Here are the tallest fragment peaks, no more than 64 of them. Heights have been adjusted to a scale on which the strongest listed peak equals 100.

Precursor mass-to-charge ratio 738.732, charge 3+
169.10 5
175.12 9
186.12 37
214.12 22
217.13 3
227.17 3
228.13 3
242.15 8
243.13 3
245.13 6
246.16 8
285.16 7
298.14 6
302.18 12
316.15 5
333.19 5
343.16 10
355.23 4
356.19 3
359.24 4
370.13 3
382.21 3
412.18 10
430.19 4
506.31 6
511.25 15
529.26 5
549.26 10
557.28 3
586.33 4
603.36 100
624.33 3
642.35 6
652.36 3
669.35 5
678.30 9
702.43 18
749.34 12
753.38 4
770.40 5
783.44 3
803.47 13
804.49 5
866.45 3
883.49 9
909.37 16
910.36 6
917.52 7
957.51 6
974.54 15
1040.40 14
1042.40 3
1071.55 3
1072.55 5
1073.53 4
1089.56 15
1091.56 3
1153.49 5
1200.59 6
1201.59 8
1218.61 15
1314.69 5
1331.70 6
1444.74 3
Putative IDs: {"NVESVIQLLEDGNTVPFIAR": 0.99}
Share of listed intensity explained: 75% | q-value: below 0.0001 | Protein match: RNA helicase (BATR1942_21115, A0ABM5M4F1) | Protein positions: 21-40 | Protein's organism: Bacillus atrophaeus | Residues the ladder does not order: N1-V2
Fragment annotation: 175.12 = y1, 246.16 = y2, 359.24 = y3, 506.31 = y4, 603.36 = y5, 302.18 = y5^2, 702.43 = y6, 803.47 = y7, 917.52 = y8, 974.54 = y9, 1089.56 = y10, 1218.61 = y11, 1331.70 = y12, 214.12 = b2, 343.16 = b3, 430.19 = b4, 529.26 = b5, 642.35 = b6, 770.40 = b7, 883.49 = b8, 586.33 = y5-NH3, 957.51 = y9-NH3, 1071.55 = y10-H2O, 1200.59 = y11-H2O, 1201.59 = y11-NH3, 412.18 = b4-H2O, 511.25 = b5-H2O, 624.33 = b6-H2O, 753.38 = b7-NH3, 866.45 = b8-NH3, 186.12 = a2, 217.13 = internal PF-CO, 227.17 = internal LL, 242.15 = internal IQ, 243.13 = internal LE, 245.13 = internal PF, 298.14 = internal VES-H2O, 316.15 = internal VES, 355.23 = internal IQL

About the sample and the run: Sample species: Bacillus atrophaeus ATCC 9372. Conditions of this sample: strain: ATCC 9372; material: spores; extract: SDS-PAGE single band, trypsin digest. For digestion, trypsin was used. MS used: Q Exactive HF.